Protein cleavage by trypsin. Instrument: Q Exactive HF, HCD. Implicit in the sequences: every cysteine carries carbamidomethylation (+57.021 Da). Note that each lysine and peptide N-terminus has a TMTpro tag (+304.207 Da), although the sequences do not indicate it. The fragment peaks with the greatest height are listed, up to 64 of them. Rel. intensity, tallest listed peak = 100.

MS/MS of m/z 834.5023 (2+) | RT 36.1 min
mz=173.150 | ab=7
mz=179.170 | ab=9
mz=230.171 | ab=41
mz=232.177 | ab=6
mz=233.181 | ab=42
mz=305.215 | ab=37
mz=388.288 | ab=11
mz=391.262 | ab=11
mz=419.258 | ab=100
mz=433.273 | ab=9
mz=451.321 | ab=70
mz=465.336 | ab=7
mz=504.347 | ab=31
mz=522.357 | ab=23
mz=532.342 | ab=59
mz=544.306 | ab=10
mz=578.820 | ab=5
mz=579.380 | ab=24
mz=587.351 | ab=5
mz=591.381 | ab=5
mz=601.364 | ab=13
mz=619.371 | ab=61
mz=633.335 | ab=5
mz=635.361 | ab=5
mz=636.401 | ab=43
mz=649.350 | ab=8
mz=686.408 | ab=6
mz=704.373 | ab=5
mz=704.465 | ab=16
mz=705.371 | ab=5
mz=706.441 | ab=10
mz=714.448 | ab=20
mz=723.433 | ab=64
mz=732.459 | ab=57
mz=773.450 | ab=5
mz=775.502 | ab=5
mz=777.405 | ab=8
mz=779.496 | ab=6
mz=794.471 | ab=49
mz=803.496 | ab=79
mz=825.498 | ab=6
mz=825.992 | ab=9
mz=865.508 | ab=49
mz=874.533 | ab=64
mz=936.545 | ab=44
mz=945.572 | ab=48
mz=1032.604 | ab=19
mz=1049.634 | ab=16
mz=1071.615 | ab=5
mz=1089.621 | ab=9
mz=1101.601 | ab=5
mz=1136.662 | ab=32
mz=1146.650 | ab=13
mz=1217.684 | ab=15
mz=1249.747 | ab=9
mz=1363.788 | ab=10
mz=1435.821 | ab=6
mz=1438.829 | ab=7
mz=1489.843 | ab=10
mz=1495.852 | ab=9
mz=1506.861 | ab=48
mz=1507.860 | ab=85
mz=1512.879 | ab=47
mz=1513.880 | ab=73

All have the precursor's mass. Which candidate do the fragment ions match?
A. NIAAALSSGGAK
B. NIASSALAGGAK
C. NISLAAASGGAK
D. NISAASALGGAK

NISLAAASGGAK, choice C.

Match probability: 99%
Assigned peaks: 305.215 [intact tag]; 391.262 [a1]; 419.258 [b1]; 451.321 [y1]; 504.347 [a2]; 522.357 [y2]; 532.342 [b2]; 579.380 [y3]; 591.381 [a3]; 601.364 [b3-H2O]; 619.371 [b3]; 636.401 [y4]; 704.465 [a4]; 714.448 [b4-H2O]; 723.433 [y5]; 732.459 [b4]; 775.502 [a5]; 794.471 [y6]; 803.496 [b5]; 825.498 [p-H2O(2+)]; 825.992 [p-NH3(2+)]; 865.508 [y7]; 874.533 [b6]; 936.545 [y8]; 945.572 [b7]; 1032.604 [b8]; 1049.634 [y9]; 1071.615 [b9-H2O]; 1089.621 [b9]; 1136.662 [y10]; 1146.650 [b10]; 1217.684 [b11]; 1249.747 [y11]